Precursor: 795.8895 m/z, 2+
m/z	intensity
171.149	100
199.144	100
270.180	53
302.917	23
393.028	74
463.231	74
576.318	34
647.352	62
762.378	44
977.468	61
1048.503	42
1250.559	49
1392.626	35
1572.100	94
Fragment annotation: 171.149 -> a2, 199.144 -> b2, 270.180 -> b3, 463.231 -> y4, 576.318 -> y5, 647.352 -> y6, 762.378 -> y7, 977.468 -> y9, 1048.503 -> y10, 1250.559 -> y12, 1392.626 -> y14
Top candidate: VVAASDASQDALGC[+57.0215]VK 99%
PTMs: carbamidomethylation on C14; Chemical formula: C65H111N19O25S; Error: -4.7 ppm; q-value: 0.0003; Protein: Thyroglobulin (TG, P01267); Observed mass: 1589.764 Da; Order not shown by the fragments: S5-D6, S8-Q9, G13-K16

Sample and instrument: The origin of the sample is Bos taurus. Experimental condition: strain: TBL20 (BL20 infected with Theileria annulata Hissar); material: extracellular vesicles from culture supernatant; treatment: Theileria annulata infection; time: 12 hours conditioning; medium: RPMI with 20% EV-depleted fetal calf serum; extract: ultracentrifugation EV pellet, tryptic digest. Digestion enzyme: trypsin. Measurements were performed with Q Exactive as the instrument.